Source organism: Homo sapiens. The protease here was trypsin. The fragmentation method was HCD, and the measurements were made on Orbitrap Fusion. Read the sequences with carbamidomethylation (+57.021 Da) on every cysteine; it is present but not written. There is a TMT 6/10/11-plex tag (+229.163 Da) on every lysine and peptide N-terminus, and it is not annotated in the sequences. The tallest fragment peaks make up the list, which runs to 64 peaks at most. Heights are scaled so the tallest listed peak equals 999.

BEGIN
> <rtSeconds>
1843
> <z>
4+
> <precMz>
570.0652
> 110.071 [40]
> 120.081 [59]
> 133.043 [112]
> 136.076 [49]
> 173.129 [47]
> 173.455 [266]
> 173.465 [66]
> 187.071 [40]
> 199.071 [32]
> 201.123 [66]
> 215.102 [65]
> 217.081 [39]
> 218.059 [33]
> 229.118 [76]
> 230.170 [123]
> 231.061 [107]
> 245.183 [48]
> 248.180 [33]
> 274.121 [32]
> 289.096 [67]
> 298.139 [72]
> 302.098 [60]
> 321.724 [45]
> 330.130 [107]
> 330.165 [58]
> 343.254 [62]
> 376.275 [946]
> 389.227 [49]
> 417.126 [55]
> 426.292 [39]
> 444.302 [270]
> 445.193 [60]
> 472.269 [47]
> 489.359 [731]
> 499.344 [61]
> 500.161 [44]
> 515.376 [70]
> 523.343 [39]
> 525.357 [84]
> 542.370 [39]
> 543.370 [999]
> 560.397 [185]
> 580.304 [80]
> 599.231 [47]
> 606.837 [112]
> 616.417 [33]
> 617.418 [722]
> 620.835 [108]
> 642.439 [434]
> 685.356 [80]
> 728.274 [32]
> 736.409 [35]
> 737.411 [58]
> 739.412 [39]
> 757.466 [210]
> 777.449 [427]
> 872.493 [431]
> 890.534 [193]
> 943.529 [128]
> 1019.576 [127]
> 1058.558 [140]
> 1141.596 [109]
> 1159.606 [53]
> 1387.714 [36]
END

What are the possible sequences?
1. ITVVDDADTVELCGALK | very strong

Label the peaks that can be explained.
imm C(cam) (133.043), int TV-CO (173.129), int DA (187.071), int DT-H2O (199.071), int TV (201.123), int VD (215.102), int DT (217.081), int CG (218.059), int VE (229.118), whole tag (230.170), int DD (231.061), y2^2+ (245.183), int LC (274.121), int CGA (289.096), int DDA (302.098), int VDD (330.130), int TVE (330.165), b1 (343.254), y1 (376.275), y5^2+ (389.227), int DDAD (417.126), b2-H2O (426.292), b2 (444.302), int DTVE (445.193), y2 (489.359), a3 (515.376), b3-H2O (525.357), b3 (543.370), y3 (560.397), y4 (617.418), b4 (642.439), b5 (757.466), y5 (777.449), b6 (872.493), y6 (890.534), b7 (943.529), y7 (1019.576), b8 (1058.558), b9-H2O (1141.596), b9 (1159.606), b11 (1387.714)

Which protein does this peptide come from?
Glycerol-3-phosphate dehydrogenase 1-like protein (GPD1L, Q8N335), residues 190 to 206.